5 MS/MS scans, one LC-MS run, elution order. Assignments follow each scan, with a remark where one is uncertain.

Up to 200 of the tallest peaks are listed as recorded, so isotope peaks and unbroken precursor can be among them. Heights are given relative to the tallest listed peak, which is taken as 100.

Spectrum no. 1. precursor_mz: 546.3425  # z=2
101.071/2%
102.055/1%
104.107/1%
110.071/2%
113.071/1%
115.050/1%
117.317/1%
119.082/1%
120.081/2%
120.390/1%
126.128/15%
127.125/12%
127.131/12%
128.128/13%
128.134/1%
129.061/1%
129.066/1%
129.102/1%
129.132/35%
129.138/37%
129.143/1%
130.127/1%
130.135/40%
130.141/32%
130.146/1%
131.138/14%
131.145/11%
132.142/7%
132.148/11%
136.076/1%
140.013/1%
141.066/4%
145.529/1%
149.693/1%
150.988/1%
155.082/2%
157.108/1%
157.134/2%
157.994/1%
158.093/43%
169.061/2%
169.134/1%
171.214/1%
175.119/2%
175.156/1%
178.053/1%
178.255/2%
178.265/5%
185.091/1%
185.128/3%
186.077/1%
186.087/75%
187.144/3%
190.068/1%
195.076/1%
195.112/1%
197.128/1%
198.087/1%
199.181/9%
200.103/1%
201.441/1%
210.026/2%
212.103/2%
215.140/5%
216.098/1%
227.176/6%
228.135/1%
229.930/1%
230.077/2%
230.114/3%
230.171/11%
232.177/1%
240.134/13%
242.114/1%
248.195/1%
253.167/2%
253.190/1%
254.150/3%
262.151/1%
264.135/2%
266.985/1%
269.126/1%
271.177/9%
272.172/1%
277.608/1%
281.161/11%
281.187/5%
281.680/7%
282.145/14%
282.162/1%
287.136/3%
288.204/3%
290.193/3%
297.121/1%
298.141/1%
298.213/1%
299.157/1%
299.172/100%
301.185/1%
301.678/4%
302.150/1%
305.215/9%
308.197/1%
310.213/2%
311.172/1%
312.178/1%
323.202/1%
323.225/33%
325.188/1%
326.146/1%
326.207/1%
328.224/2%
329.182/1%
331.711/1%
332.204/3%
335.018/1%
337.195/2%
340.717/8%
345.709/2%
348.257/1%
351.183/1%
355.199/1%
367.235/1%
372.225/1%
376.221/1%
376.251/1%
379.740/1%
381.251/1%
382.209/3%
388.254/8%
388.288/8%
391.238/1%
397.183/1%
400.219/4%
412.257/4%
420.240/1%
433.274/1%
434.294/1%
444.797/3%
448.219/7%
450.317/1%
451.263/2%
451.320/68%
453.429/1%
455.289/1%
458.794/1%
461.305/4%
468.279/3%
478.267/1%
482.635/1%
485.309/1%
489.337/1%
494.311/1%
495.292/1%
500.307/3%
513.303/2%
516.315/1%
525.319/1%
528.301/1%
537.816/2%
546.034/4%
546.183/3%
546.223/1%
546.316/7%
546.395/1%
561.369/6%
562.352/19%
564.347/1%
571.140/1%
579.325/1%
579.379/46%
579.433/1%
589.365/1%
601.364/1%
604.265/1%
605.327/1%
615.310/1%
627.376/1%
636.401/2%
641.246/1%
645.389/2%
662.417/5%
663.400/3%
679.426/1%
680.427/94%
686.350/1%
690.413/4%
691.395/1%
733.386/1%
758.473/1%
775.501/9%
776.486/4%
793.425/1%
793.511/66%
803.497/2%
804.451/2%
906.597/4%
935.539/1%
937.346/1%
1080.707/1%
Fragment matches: 451.320 -> y1 | 579.379 -> y2 | 680.427 -> y3 | 793.511 -> y4 | 906.597 -> y5 | 186.087 -> b2 | 299.172 -> b3 | 412.257 -> b4 | 513.303 -> b5 | 434.294 -> y1-NH3 | 561.369 -> y2-H2O | 562.352 -> y2-NH3 | 662.417 -> y3-H2O | 663.400 -> y3-NH3 | 775.501 -> y4-H2O | 776.486 -> y4-NH3 | 388.254 -> y4-H2O(2+) | 444.797 -> y5-H2O(2+) | 169.061 -> b2-NH3 | 281.161 -> b3-H2O | 282.145 -> b3-NH3 | 495.292 -> b5-H2O | 158.093 -> a2 | 271.177 -> a3 | 485.309 -> a5 | 157.134 -> int AI-CO | 185.128 -> int AI | 187.144 -> int LT-CO | 197.128 -> int LT-H2O | 199.181 -> int IL-CO | 212.103 -> int TQ-H2O | 215.140 -> int LT | 227.176 -> int IL | 230.114 -> int TQ | 298.213 -> int AIL | 310.213 -> int ILT-H2O | 328.224 -> int ILT | 101.071 -> imm(Q) | 305.215 -> tag ion | 126.128 -> reporter | 127.125 -> reporter | 127.131 -> reporter | 128.128 -> reporter | 128.134 -> reporter | 129.132 -> reporter | 129.138 -> reporter | 129.143 -> reporter | 130.135 -> reporter | 130.141 -> reporter | 130.146 -> reporter | 131.138 -> reporter | 131.145 -> reporter | 132.142 -> reporter | 132.148 -> reporter
Best match: NAILTQK(tmtpro) (prob. 98%)

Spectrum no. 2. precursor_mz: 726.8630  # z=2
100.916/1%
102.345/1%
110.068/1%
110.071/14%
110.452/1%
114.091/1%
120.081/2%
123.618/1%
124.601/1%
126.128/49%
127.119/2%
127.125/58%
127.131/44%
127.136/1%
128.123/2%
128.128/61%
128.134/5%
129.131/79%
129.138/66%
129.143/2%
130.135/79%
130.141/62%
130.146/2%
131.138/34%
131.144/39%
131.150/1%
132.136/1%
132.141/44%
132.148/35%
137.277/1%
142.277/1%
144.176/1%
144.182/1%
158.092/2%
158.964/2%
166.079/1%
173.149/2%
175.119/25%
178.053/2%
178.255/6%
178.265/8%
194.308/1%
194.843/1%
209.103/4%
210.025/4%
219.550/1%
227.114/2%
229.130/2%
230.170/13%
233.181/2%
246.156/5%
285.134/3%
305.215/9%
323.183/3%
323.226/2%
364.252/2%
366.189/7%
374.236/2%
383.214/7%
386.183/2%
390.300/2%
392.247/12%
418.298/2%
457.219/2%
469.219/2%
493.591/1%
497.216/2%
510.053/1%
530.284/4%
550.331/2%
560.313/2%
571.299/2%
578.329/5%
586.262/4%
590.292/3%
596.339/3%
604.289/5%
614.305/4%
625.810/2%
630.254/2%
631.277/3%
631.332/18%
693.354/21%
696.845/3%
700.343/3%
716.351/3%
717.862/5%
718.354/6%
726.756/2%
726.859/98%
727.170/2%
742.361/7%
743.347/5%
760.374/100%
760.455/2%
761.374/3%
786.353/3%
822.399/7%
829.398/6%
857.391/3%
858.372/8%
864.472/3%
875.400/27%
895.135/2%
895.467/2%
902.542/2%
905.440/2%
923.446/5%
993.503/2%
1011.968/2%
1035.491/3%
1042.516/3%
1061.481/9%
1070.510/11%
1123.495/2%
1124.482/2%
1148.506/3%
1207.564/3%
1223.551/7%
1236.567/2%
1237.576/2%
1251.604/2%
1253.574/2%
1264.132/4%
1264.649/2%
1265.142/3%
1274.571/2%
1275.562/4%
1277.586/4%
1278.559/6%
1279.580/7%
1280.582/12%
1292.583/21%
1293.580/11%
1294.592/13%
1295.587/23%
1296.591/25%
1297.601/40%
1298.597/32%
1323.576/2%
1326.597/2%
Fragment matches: 175.119 -> y1 | 246.156 -> y2 | 383.214 -> y3 | 530.284 -> y4 | 631.332 -> y5 | 760.374 -> y6 | 875.400 -> y7 | 1061.481 -> y8 | 392.247 -> b1 | 578.329 -> b2 | 693.354 -> b3 | 822.399 -> b4 | 923.446 -> b5 | 1070.510 -> b6 | 1207.564 -> b7 | 604.289 -> b7(2+) | 158.092 -> y1-NH3 | 229.130 -> y2-NH3 | 366.189 -> y3-NH3 | 614.305 -> y5-NH3 | 742.361 -> y6-H2O | 743.347 -> y6-NH3 | 857.391 -> y7-H2O | 858.372 -> y7-NH3 | 560.313 -> b2-H2O | 905.440 -> b5-H2O | 364.252 -> a1 | 550.331 -> a2 | 1042.516 -> a6 | 717.862 -> precursor-H2O(2+) | 718.354 -> precursor-NH3(2+) | 726.859 -> precursor(2+) | 209.103 -> int HA | 285.134 -> int FH | 386.183 -> int TFH | 457.219 -> int TFHA | 110.071 -> imm(H) | 120.081 -> imm(F) | 305.215 -> tag ion | 126.128 -> reporter | 127.119 -> reporter | 127.125 -> reporter | 127.131 -> reporter | 127.136 -> reporter | 128.123 -> reporter | 128.128 -> reporter | 128.134 -> reporter | 129.131 -> reporter | 129.138 -> reporter | 129.143 -> reporter | 130.135 -> reporter | 130.141 -> reporter | 130.146 -> reporter | 131.138 -> reporter | 131.144 -> reporter | 131.150 -> reporter | 132.136 -> reporter | 132.141 -> reporter | 132.148 -> reporter | 761.374 -> y6 M+1
Best match: (tmtpro)-SWN(deam)ETFHAR (prob. 99%)

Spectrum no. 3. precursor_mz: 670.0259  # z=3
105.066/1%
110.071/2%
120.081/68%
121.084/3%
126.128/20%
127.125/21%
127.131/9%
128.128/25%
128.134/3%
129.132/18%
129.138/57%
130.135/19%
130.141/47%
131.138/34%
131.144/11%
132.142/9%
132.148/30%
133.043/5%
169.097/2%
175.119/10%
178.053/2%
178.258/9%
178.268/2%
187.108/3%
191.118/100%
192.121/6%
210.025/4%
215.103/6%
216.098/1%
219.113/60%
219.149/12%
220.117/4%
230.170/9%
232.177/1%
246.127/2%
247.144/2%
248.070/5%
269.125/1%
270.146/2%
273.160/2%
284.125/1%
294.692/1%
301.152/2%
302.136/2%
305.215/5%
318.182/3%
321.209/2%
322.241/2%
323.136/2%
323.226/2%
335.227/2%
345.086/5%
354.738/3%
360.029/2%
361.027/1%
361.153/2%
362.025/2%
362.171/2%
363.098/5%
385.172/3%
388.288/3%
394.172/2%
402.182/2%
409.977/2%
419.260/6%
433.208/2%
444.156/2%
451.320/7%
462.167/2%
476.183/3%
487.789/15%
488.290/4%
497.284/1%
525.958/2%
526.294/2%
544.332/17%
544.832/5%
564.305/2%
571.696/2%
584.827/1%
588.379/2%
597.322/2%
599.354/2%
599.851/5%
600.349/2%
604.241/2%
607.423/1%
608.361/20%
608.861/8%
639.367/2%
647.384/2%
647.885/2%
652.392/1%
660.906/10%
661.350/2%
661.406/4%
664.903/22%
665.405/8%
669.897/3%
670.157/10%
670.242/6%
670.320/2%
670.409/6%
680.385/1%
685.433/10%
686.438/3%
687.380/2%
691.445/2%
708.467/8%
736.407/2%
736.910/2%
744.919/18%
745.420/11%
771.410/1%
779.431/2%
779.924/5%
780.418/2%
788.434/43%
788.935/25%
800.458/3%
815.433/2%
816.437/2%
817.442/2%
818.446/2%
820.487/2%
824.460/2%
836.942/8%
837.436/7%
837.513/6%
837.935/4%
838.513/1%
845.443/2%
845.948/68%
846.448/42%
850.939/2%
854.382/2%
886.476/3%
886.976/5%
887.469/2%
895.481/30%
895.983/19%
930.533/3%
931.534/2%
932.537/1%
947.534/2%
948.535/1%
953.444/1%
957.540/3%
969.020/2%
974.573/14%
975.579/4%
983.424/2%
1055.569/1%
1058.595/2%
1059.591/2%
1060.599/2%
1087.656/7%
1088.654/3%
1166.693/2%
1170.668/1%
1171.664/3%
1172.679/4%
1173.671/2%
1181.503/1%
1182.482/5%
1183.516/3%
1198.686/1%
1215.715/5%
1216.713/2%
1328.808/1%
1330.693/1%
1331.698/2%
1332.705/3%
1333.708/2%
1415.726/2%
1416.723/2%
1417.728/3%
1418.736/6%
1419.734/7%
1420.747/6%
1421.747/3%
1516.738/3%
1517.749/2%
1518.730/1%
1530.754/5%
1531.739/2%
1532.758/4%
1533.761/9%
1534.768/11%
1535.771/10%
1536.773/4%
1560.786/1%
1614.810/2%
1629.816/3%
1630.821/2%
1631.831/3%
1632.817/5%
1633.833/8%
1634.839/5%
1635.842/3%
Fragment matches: 175.119 -> y1 | 607.423 -> y2 | 708.467 -> y3 | 354.738 -> y3(2+) | 837.513 -> y4 | 419.260 -> y4(2+) | 974.573 -> y5 | 487.789 -> y5(2+) | 1087.656 -> y6 | 544.332 -> y6(2+) | 1215.715 -> y7 | 608.361 -> y7(2+) | 1328.808 -> y8 | 664.903 -> y8(2+) | 744.919 -> y9(2+) | 788.434 -> y10(2+) | 845.948 -> y11(2+) | 564.305 -> y11(3+) | 895.481 -> y12(2+) | 597.322 -> y12(3+) | 969.020 -> y13(2+) | 219.113 -> b2 | 318.182 -> b3 | 433.208 -> b4 | 691.445 -> y3-NH3 | 820.487 -> y4-NH3 | 957.540 -> y5-NH3 | 1198.686 -> y7-NH3 | 599.354 -> y7-H2O(2+) | 599.851 -> y7-NH3(2+) | 736.407 -> y9-NH3(2+) | 779.431 -> y10-H2O(2+) | 779.924 -> y10-NH3(2+) | 836.942 -> y11-H2O(2+) | 886.476 -> y12-H2O(2+) | 886.976 -> y12-NH3(2+) | 191.118 -> a2 | 187.108 -> int VD-CO | 215.103 -> int VD | 219.149 -> int FV-CO | 247.144 -> int FV | 248.070 -> int SC(cam) | 284.125 -> int VDS-H2O | 302.136 -> int VDS | 345.086 -> int DSC(cam)-H2O | 361.153 -> int SC(cam)L | 362.171 -> int FVD | 363.098 -> int DSC(cam) | 402.182 -> int C(cam)LQ | 462.167 -> int VDSC(cam) | 476.183 -> int DSC(cam)L | 800.458 -> int HETK(tmtpro) | 110.071 -> imm(H) | 120.081 -> imm(F) | 133.043 -> imm(C(cam)) | 305.215 -> tag ion | 126.128 -> reporter | 127.125 -> reporter | 127.131 -> reporter | 128.128 -> reporter | 128.134 -> reporter | 129.132 -> reporter | 129.138 -> reporter | 130.135 -> reporter | 130.141 -> reporter | 131.138 -> reporter | 131.144 -> reporter | 132.142 -> reporter | 132.148 -> reporter | 121.084 -> imm(F) M+1 | 192.121 -> a2 M+1 | 220.117 -> b2 M+1 | 488.290 -> y5(2+) M+1 | 544.832 -> y6(2+) M+1 | 600.349 -> y7-NH3(2+) M+1 | 608.861 -> y7(2+) M+1 | 665.405 -> y8(2+) M+1 | 736.910 -> y9-NH3(2+) M+1 | 745.420 -> y9(2+) M+1 | 780.418 -> y10-NH3(2+) M+1 | 788.935 -> y10(2+) M+1 | 838.513 -> y4 M+1 | 846.448 -> y11(2+) M+1 | 895.983 -> y12(2+) M+1 | 975.579 -> y5 M+1 | 1088.654 -> y6 M+1 | 1216.713 -> y7 M+1
Best match: AFVDSC(cam)LQLHETK(tmtpro)R (prob. 99%)

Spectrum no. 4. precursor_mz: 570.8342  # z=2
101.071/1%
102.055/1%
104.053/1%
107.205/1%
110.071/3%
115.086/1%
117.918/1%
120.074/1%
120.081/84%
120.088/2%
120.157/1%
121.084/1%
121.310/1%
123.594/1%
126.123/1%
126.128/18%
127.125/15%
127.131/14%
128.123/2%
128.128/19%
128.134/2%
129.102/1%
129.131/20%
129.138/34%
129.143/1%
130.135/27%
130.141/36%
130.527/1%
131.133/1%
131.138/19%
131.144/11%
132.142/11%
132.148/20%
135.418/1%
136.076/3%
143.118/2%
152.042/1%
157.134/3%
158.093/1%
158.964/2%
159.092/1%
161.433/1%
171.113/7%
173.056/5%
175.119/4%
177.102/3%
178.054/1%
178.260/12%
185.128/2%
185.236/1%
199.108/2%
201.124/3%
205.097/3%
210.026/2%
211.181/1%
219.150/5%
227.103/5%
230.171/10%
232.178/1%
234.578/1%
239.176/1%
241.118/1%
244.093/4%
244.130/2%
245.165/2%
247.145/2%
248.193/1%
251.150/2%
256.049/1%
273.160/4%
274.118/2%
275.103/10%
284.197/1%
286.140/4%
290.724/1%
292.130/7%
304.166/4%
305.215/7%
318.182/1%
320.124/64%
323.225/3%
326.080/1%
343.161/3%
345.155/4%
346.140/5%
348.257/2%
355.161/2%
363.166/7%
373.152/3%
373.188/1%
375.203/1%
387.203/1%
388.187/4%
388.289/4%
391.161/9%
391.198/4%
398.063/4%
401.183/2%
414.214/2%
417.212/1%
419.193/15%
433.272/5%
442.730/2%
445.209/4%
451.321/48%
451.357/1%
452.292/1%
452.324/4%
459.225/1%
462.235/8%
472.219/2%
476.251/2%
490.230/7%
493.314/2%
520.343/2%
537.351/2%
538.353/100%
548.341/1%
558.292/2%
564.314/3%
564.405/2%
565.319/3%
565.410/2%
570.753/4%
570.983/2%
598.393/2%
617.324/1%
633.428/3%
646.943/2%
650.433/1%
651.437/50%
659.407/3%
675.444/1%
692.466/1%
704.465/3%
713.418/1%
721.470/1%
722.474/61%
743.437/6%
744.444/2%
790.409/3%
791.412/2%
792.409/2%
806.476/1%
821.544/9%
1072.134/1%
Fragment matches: 451.321 -> y1 | 538.353 -> y2 | 651.437 -> y3 | 722.474 -> y4 | 821.544 -> y5 | 173.056 -> b2 | 320.124 -> b3 | 419.193 -> b4 | 490.230 -> b5 | 520.343 -> y2-H2O | 633.428 -> y3-H2O | 704.465 -> y4-H2O | 401.183 -> b4-H2O | 472.219 -> b5-H2O | 292.130 -> a3 | 391.198 -> a4 | 462.235 -> a5 | 143.118 -> int VA-CO | 157.134 -> int AL-CO | 171.113 -> int VA | 177.102 -> int GF-CO | 185.128 -> int AL | 201.124 -> int LS | 205.097 -> int GF | 219.150 -> int FV-CO | 247.145 -> int FV | 284.197 -> int VAL | 304.166 -> int GFV | 318.182 -> int FVA | 375.203 -> int GFVA | 120.081 -> imm(F) | 305.215 -> tag ion | 126.123 -> reporter | 126.128 -> reporter | 127.125 -> reporter | 127.131 -> reporter | 128.123 -> reporter | 128.128 -> reporter | 128.134 -> reporter | 129.131 -> reporter | 129.138 -> reporter | 129.143 -> reporter | 130.135 -> reporter | 130.141 -> reporter | 131.133 -> reporter | 131.138 -> reporter | 131.144 -> reporter | 132.142 -> reporter | 132.148 -> reporter | 121.084 -> imm(F) M+1 | 452.324 -> y1 M+1
Best match: DGFVALSK(tmtpro) (prob. 99%)

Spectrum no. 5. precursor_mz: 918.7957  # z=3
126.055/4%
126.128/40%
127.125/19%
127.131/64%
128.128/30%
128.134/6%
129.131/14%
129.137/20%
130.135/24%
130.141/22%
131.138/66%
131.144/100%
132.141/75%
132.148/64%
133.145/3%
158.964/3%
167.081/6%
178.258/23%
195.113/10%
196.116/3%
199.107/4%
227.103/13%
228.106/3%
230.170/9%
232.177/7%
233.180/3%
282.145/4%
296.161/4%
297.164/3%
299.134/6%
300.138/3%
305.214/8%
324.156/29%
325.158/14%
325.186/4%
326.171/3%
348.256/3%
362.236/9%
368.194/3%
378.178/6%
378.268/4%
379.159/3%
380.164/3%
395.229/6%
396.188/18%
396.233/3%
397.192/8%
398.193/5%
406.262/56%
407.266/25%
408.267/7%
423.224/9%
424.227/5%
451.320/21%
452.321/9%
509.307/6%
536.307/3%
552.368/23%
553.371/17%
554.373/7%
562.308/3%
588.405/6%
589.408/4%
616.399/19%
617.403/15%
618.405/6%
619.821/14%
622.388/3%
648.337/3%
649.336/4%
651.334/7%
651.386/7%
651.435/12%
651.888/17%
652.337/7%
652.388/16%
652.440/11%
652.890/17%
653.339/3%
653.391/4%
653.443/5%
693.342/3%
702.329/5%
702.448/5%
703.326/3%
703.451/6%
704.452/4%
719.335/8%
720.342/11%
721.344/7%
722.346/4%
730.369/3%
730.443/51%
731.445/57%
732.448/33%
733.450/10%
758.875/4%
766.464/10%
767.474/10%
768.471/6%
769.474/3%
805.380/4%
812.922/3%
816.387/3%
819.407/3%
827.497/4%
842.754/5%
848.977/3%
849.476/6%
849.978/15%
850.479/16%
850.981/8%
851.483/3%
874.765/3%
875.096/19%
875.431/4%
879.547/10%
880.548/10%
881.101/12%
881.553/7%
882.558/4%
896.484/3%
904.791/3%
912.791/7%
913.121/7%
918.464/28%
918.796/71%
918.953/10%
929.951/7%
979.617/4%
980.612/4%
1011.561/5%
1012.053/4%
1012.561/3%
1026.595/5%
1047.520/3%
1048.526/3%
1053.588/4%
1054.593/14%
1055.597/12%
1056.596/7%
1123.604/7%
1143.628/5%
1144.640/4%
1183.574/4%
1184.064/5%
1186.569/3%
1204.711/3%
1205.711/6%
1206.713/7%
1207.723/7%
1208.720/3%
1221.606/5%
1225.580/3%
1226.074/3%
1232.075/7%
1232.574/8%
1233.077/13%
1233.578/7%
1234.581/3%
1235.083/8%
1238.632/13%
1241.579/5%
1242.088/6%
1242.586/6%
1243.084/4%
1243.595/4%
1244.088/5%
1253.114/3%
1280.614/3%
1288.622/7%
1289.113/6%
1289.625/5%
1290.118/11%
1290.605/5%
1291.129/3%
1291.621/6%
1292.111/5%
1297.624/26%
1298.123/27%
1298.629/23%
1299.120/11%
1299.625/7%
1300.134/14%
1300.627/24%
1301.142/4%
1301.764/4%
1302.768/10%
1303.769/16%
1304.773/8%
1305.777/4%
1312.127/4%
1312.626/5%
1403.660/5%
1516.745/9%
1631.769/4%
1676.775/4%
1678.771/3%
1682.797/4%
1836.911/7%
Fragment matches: 896.484 -> y5 | 1403.660 -> y9 | 702.329 -> y9(2+) | 1516.745 -> y10 | 758.875 -> y10(2+) | 1631.769 -> y11 | 816.387 -> y11(2+) | 362.236 -> b1 | 509.307 -> b2 | 622.388 -> b3 | 1123.604 -> b7 | 562.308 -> b7(2+) | 1238.632 -> b8 | 619.821 -> b8(2+) | 812.922 -> b11(2+) | 929.951 -> b13(2+) | 1221.606 -> b8-NH3 | 912.791 -> precursor-H2O(3+) | 918.796 -> precursor(3+) | 305.214 -> tag ion | 126.128 -> reporter | 127.125 -> reporter | 127.131 -> reporter | 128.128 -> reporter | 128.134 -> reporter | 129.131 -> reporter | 129.137 -> reporter | 130.135 -> reporter | 130.141 -> reporter | 131.138 -> reporter | 131.144 -> reporter | 132.141 -> reporter | 132.148 -> reporter | 133.145 -> reporter | 913.121 -> precursor-H2O(3+) M+1
Best match: (tmtpro)-GFLTERDDILC(cam)PDC(cam)GK(tmtpro)DI with a sodium ion in place of a proton (+21.982 Da) (unlocalised) (prob. 40%)

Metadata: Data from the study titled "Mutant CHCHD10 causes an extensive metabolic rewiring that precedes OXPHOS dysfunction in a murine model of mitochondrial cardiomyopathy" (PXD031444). In terms of species, the sample is from Mus musculus. Experimental condition: material: heart. For digestion, trypsin was used. Measured on Orbitrap Fusion Lumos (HCD).